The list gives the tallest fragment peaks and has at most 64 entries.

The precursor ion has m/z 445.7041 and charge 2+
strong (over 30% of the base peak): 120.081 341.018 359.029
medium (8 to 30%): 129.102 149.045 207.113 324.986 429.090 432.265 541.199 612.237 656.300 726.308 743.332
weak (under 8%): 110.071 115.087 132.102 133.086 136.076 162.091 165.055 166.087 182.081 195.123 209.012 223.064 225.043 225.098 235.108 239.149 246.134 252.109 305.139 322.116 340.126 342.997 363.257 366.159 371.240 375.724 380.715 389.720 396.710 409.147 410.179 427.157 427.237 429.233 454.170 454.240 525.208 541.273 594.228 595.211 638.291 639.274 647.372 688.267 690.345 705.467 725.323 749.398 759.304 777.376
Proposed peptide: FSDSHNAL
Posterior probability: 99%
Mods: none
Calculated monoisotopic mass: 889.3930 Da
Mass error: +0.7 ppm
From protein: Nuclear pore membrane glycoprotein 210 (NUP210, Q8TEM1)
Protein's organism: Homo sapiens
Observed mass: 889.394 Da
Identified fragments:
120.08 immonium F
743.33 y7
207.11 a2
726.31 y7-NH3
656.30 y6
688.27 b6
454.17 internal DSHN
541.27 y5
110.07 immonium H
454.24 y4
427.16 internal SDSH
759.30 b7
340.13 internal DSH
132.10 y1
639.27 y6-NH3
235.11 b2
725.32 y7-H2O
638.29 y6-H2O
322.12 internal DSH-H2O
410.18 internal SHNA

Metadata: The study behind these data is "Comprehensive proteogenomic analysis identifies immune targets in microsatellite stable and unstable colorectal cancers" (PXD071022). Sample from Homo sapiens. Sample conditions: material: primary tumor tissue (colon); clinical group: colorectal adenocarcinoma; extract: HLA class I peptides (W6/32 immunoprecipitation). Sample preparation did not include digestion with a protease. The instrument used was Orbitrap Ascend.